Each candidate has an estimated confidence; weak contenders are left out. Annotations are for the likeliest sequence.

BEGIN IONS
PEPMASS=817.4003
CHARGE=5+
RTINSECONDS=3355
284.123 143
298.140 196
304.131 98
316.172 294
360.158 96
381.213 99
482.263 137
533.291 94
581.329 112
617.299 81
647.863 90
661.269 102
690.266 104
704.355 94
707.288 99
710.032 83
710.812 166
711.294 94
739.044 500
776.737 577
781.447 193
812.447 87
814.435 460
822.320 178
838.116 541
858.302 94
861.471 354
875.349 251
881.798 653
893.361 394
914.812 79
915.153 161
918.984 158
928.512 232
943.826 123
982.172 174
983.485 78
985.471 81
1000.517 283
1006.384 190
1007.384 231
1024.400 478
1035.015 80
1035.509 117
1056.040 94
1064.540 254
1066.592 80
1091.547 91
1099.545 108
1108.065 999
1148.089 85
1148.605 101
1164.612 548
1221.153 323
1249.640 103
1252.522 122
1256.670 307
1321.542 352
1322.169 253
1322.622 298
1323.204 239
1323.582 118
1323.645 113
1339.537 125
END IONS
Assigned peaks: 381.213: y3 | 482.263: y4 | 581.329: y5 | 781.447: y7 | 928.512: y8 | 533.291: y9++ | 647.863: y11++ | 861.471: y15++ | 918.984: y16++ | 1000.517: y17++ | 1064.540: y18++ | 710.032: y18+++ | 1108.065: y19++ | 739.044: y19+++ | 1164.612: y20++ | 776.737: y20+++ | 1221.153: y21++ | 814.435: y21+++ | 1256.670: y22++ | 838.116: y22+++ | 1322.169: y23++ | 881.798: y23+++ | 914.812: y24+++ | 943.826: y25+++ | 982.172: y26+++ | 707.288: b7 | 822.320: b8 | 893.361: b9 | 1024.400: b10 | 1252.522: b12 | 1339.537: b13 | 1148.605: y10-H2O | 1056.040: y18-NH3++ | 1099.545: y19-NH3++ | 690.266: b7-NH3 | 875.349: b9-H2O | 1006.384: b10-H2O | 1007.384: b10-NH3 | 1321.542: b13-H2O | 316.172: int(AML) | 360.158: int(MLD) | 915.153: y24+++ isotope
Match: SVGADNYDAMLDSVMALISQYDVGRDKTHFSIVTYAK as its M+2 isotope
Conf.: 99%
Other contenders: n/a
Formula: C179H278N46O59S2
Monoisotopic mass: 4079.9609 Da
Explained intensity: 81%
Cleavages seen: 23 of 36
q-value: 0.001
Protein match: VWFA domain-containing protein (PMEA_00009234, A0AAU9WQ06)
Observed mass: 4081.965 Da (M+2 peak)
Order not fixed by the main ion series: S1-Y7, V23-D26, K27-T28, S31-I32, Y35-K37

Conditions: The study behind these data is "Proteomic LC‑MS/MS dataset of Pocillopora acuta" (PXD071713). The biological source of the sample is Pocillopora acuta. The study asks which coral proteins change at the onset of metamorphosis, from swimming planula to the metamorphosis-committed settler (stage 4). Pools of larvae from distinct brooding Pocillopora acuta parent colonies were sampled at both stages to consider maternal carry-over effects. Pools of 10 larvae extracted with TFA and neutralised with Tris, reduced (TCEP), alkylated (chloroacetamide), trypsin-digested and C18-desalted. NanoLC on CSH C18 with a 45 min gradient, Q Exactive HF, positive ESI, Top20 DDA. The protease used was trypsin. Acquired on Q Exactive HF with HCD.